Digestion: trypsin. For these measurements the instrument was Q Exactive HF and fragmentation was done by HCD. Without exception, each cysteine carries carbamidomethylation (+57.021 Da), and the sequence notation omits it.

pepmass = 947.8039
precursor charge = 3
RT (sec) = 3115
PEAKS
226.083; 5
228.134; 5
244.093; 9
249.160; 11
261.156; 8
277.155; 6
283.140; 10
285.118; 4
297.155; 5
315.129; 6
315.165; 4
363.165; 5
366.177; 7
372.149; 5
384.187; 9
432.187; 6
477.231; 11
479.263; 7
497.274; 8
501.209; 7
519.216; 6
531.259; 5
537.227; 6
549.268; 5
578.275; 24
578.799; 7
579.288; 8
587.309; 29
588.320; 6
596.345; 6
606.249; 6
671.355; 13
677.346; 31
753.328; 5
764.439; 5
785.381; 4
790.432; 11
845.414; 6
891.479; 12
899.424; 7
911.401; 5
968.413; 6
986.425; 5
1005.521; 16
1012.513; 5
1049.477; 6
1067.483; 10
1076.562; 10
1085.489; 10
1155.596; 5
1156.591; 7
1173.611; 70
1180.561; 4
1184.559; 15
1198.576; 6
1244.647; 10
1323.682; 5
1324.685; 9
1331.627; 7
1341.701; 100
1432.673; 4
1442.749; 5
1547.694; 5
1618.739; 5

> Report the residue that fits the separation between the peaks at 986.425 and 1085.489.
The separation is 99.064, consistent with valine (V) at residue mass 99.068.

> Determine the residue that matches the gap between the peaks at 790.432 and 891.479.
The gap amounts to 101.047; the matching residue is threonine (T) at residue mass 101.048.

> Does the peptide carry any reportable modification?
Negative.

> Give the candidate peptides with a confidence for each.
#1 SSSAGFSFGTGVINSTPAPANTIVTSENK (firm)

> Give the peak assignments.
* 261.156 = y2
* 477.231 = y4
* 578.275 = y5
* 677.346 = y6
* 790.432 = y7
* 891.479 = y8
* 1005.521 = y9
* 1076.562 = y10
* 1173.611 = y11
* 587.309 = y11^2+
* 1244.647 = y12
* 1341.701 = y13
* 671.355 = y13^2+
* 1442.749 = y14
* 537.227 = b6
* 986.425 = b11
* 1085.489 = b12
* 1198.576 = b13
* 1155.596 = y11-H2O
* 1156.591 = y11-NH3
* 578.799 = y11-NH3^2+
* 1323.682 = y13-H2O
* 1324.685 = y13-NH3
* 244.093 = b3-H2O
* 315.129 = b4-H2O
* 372.149 = b5-H2O
* 519.216 = b6-H2O
* 606.249 = b7-H2O
* 968.413 = b11-H2O
* 1067.483 = b12-H2O
* 1180.561 = b13-H2O
* 228.134 = IN internal
* 283.140 = PAN internal
* 297.155 = INS-H2O internal
* 315.165 = INS internal
* 363.165 = SAGF internal
* 384.187 = PANT internal
* 497.274 = PANTI internal
* 596.345 = PANTIV internal

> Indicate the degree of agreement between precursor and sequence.
Taking 947.8016 as the calculated m/z, the error equals +2.5 ppm.